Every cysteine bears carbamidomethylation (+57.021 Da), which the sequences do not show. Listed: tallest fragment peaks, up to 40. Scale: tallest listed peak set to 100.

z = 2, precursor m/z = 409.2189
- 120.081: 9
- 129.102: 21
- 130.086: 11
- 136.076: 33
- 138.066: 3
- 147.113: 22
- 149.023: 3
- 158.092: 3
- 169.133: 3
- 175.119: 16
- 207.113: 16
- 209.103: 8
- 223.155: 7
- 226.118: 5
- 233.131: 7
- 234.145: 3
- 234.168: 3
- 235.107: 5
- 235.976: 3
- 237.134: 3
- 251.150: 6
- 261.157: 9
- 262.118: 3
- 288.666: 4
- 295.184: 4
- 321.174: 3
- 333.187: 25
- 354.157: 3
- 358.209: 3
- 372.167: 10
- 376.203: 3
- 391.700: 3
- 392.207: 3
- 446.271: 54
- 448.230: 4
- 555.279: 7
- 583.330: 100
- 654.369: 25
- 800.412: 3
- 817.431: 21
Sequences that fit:
1. YAHLSAR | 0.99
PTMs: none; Theoretical neutral mass: 816.4242 Da; Share of listed intensity explained: 69%; Backbone bonds with an ion: 5 of 6; From protein: Fascin (Fscn1, P85845); Residues: 152-158; Protein's organism: Rattus norvegicus; Stretches of unproven order: S5-A6
Peak assignments:
- 120.081: 9 ?
- 129.102: 21 ?
- 130.086: 11 ?
- 136.076: 33 Y immonium
- 138.066: 3 ?
- 147.113: 22 ?
- 149.023: 3 ?
- 158.092: 3 y1-NH3
- 169.133: 3 ?
- 175.119: 16 y1
- 207.113: 16 a2
- 209.103: 8 internal-AH
- 223.155: 7 internal-HL-CO
- 226.118: 5 ?
- 233.131: 7 ?
- 234.145: 3 ?
- 234.168: 3 ?
- 235.107: 5 b2
- 235.976: 3 ?
- 237.134: 3 ?
- 251.150: 6 internal-HL
- 261.157: 9 ?
- 262.118: 3 ?
- 288.666: 4 ?
- 295.184: 4 ?
- 321.174: 3 ?
- 333.187: 25 y3
- 354.157: 3 b3-H2O
- 358.209: 3 ?
- 372.167: 10 b3
- 376.203: 3 ?
- 391.700: 3 ?
- 392.207: 3 ?
- 446.271: 54 y4
- 448.230: 4 ?
- 555.279: 7 ?
- 583.330: 100 y5
- 654.369: 25 y6
- 800.412: 3 ?
- 817.431: 21 p

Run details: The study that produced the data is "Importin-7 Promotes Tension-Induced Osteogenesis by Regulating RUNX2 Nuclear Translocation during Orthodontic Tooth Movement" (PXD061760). Sampled organism(s): Rattus norvegicus. The sample: material: bone marrow mesenchymal stem cells (lysate); pull-down: anti-IPO7 antibody; extract: immunoprecipitate. Cleavage enzyme: trypsin. Spectra from Q Exactive. Fragments with a clear isotope pattern were recalculated as singly charged ions.